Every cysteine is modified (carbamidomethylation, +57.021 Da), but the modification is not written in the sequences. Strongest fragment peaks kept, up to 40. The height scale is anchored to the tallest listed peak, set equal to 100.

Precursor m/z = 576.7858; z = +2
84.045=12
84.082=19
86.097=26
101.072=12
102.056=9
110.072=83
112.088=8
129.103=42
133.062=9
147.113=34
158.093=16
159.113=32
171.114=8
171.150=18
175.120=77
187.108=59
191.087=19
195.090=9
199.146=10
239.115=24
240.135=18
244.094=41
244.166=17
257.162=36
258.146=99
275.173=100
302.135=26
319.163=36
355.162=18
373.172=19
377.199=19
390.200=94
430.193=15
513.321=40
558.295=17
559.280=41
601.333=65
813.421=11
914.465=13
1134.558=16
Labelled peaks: 84.045 is imm E-18; 102.056 is imm E; 110.072 is imm H; 112.088 is imm R-17; 158.093 is y1-17; 175.120 is y1; 239.115 is b2; 257.162 is y2-17; 601.333 is y5; 813.421 is y7; 914.465 is y8
Proposed peptide: HTTPDPETVR
Reliability: very likely, 90%
Alternative assignments: nothing close
Calculated monoisotopic mass: 1151.5571 Da | Error: -0.0 ppm | Explained intensity: 28% | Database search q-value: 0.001 | From protein: HTH-type transcriptional regulator TtgR (ttgR2, A0ABY3Z1L8) | Precursor neutral mass: 1151.557 Da | Order not fixed by the main ion series: H1-T2, P4-D5, P6-V9

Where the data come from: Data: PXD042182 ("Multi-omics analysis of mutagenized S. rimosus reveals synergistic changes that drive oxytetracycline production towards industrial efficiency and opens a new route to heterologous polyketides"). organism=Streptomyces rimosus subsp. rimosus. Sample details: material: cells. The sample was digested using trypsin. For these measurements the instrument was Q Exactive HF. Note that fragments of known charge are reported as if singly charged.